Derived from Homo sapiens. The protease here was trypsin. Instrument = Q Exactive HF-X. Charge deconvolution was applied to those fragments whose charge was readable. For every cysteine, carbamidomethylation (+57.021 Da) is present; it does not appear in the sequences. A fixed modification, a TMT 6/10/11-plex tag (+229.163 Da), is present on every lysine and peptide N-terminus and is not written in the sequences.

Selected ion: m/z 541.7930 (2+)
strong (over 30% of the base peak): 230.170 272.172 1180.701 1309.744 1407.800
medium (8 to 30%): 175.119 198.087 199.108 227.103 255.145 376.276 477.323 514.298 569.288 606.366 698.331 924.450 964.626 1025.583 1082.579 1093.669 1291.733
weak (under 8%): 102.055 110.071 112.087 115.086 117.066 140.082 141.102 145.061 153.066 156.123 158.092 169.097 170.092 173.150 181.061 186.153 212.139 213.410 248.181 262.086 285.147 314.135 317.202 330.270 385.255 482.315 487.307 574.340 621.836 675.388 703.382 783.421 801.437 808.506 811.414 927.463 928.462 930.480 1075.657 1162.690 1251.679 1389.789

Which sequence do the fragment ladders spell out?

Neutral precursor mass: 1081.571 Da, from m/z 541.7930 at charge 2+.

y series | from C-terminus | start H2O + H+ (19.018):
y1 175.119: +156.101 = R
y2 272.172: +97.053 = P
y3 385.255: +113.083 = L/I
y4 514.298: +129.043 = E
What remains between the final y ion and the whole peptide (MH+)? 568.28 = a stretch that the mass alone does not identify

b ladder (N-terminus first), start = proton (1.007):
b1 317.202: +316.195 = S with the terminal +229.16
b3 569.288: +252.086 = perhaps D + H (order unknown)
b4 698.331: +129.043 = E
b5 811.414: +113.083 = L/I
Mass difference, last b ion to MH+ minus H2O: 253.15 = perhaps P + R (order unknown)

Combined: S<252.086>ELPR. These steps give only the mass of each gap. Leu and Ile weigh the same, so both are written L.

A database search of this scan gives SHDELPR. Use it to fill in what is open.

HD weighs 252.086, for the gap of 252.086.
The peptide's calculated mass is 1081.572 Da.

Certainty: 95%
Peaks accounted for: 272.172 [y2] | 230.170 [tag ion] | 1082.579 [precursor] | 698.331 [b4] | 175.119 [y1] | 255.145 [y2-NH3] | 514.298 [y4] | 569.288 [b3] | 110.071 [imm H] | 385.255 [y3] | 811.414 [b5] | 102.055 [imm E] | 783.421 [a5] | 317.202 [b1] | 158.092 [y1-NH3] | 112.087 [imm R-NH3]